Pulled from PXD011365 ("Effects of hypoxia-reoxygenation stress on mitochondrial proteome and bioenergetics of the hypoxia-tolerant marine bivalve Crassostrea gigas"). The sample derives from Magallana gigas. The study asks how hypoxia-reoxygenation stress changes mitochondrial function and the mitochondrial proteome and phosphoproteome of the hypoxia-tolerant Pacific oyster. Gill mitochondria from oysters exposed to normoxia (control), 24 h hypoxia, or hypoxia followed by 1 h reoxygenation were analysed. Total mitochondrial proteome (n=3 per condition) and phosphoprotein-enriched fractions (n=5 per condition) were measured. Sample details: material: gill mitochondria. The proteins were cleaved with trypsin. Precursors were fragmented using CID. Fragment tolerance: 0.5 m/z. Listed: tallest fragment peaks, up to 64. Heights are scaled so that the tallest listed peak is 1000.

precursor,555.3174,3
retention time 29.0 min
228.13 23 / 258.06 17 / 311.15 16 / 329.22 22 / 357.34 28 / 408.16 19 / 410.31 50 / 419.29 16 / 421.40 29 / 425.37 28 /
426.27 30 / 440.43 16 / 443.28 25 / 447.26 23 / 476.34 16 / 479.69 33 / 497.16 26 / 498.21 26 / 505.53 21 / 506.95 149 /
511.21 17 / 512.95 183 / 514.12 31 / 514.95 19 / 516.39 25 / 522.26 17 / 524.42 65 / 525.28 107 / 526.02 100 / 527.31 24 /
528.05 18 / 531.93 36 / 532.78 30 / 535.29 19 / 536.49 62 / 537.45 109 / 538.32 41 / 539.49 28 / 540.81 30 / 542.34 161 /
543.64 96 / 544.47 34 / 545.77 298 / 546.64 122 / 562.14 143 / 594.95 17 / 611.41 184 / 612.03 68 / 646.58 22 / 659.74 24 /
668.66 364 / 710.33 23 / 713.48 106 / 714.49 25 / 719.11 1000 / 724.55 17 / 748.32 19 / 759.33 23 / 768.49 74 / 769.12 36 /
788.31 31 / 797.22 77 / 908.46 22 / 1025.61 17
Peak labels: 713.48 is y6 | 1025.61 is y9 | 562.14 is y10^2 | 668.66 is y12^2 | 719.11 is y13^2 | 768.49 is y14^2 | 512.95 is y14^3 | 797.22 is y15^2 | 228.13 is b3 | 329.22 is b4 | 443.28 is b5 | 542.34 is b6 | 426.27 is b5-NH3 | 525.28 is b6-NH3 or b11^2 | 526.02 is y15-H2O^3 or y15-NH3^3 | 611.41 is y11^2 or a7 | 714.49 is y6 M+1
Peptide: AGVTNVPPSKPIQVEK
Estimated confidence: 99%
Calculated monoisotopic mass: 1662.9305 Da
Precursor error: -0.1 ppm
Share of listed intensity explained: 58%
Bond coverage: 8 of 15
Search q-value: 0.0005
Taxon: Magallana gigas